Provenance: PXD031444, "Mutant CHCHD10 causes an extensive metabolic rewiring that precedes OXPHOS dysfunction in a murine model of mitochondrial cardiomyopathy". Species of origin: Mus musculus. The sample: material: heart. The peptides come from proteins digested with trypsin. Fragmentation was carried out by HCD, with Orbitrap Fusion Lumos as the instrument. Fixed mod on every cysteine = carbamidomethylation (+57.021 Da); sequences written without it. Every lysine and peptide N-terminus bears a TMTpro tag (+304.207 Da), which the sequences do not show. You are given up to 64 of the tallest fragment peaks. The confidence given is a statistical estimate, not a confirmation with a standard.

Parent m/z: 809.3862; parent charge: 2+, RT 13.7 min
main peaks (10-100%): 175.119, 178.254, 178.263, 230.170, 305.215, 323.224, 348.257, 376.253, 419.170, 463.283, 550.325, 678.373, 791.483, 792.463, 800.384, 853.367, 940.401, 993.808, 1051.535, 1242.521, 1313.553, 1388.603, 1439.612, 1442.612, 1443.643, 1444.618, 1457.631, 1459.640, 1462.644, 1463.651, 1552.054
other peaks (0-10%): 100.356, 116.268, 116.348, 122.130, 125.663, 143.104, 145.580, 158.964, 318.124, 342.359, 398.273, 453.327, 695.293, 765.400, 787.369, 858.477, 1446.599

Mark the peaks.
[(175.119, "y1"), (695.293, "y6"), (853.367, "y8"), (940.401, "y9"), (1242.521, "y12"), (376.253, "b1"), (463.283, "b2"), (550.325, "b3"), (678.373, "b4"), (765.400, "b5"), (1051.535, "b9"), (1443.643, "b12"), (318.124, "y2-NH3"), (419.170, "y3-NH3"), (348.257, "a1"), (800.384, "prec-H2O++"), (305.215, "whole tag")]

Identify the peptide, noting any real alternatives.
ASSQSSAGAMTCR, probability 99%

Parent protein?
Myomesin 2 (Myom2, Q14BI5), residues 57 to 69.

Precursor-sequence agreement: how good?
The m/z calculates to 809.3858, so the error is +0.4 ppm.

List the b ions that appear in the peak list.
b1, b2, b3, b4, b5, b9 and b12.

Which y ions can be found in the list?
y1, y6, y8, y9 and y12.